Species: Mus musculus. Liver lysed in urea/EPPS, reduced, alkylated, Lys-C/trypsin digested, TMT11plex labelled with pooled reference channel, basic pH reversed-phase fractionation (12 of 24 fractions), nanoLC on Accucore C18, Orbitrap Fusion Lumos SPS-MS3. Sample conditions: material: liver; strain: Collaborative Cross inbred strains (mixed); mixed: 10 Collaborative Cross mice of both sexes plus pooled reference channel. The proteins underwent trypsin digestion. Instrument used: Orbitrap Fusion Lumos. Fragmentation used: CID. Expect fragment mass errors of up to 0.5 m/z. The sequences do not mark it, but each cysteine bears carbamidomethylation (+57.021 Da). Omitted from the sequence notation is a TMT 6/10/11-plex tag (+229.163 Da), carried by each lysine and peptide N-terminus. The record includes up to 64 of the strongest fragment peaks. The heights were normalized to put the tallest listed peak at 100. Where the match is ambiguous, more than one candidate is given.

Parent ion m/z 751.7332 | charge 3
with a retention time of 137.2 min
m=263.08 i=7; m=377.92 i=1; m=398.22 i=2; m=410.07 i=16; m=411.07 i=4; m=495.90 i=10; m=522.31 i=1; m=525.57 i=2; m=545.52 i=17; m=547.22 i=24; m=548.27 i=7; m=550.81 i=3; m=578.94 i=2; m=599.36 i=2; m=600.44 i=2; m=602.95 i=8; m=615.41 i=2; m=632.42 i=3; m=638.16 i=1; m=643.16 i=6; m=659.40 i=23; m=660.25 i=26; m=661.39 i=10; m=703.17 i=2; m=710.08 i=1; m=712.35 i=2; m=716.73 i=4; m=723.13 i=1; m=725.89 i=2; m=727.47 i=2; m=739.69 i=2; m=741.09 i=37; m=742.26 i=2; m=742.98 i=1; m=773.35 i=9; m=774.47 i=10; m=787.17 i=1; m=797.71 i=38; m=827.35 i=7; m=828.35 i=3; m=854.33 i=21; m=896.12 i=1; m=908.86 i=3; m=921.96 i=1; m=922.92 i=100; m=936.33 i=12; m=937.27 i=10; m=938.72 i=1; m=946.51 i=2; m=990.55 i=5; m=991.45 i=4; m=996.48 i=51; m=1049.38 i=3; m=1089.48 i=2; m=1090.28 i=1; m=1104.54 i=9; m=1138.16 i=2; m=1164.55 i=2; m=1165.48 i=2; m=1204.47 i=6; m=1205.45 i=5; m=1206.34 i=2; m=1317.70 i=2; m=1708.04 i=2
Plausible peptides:
1. QLQLDYVDLYLIHFPM(+15.99)	almost certain, 99%
Calculated mass: 2252.1754 Da
Bonds covered: 12 of 15
Taxon: Mus musculus
Termini: one end was not made by the enzyme
Order not shown by the fragments: Q1-Q3, P15-M16
Assignments: {"263.08": "y2", "410.07": "y3", "411.07": "y3 isotope", "495.90": "b6(2+)", "545.52": "b7(2+)", "547.22": "y4", "548.27": "y4 isotope", "599.36": "b3", "602.95": "b8(2+)", "632.42": "y10(2+)", "659.40": "b9(2+)", "660.25": "y5", "661.39": "y5 isotope", "712.35": "b4", "741.09": "b10(2+)", "773.35": "y6", "797.71": "b11(2+)", "827.35": "b5", "828.35": "b5 isotope", "854.33": "b12(2+)", "922.92": "b13(2+)", "936.33": "y7", "990.55": "b6", "996.48": "b14(2+)", "1049.38": "y8", "1164.55": "y9", "1204.47": "b8", "1205.45": "b8 isotope", "1317.70": "b9"}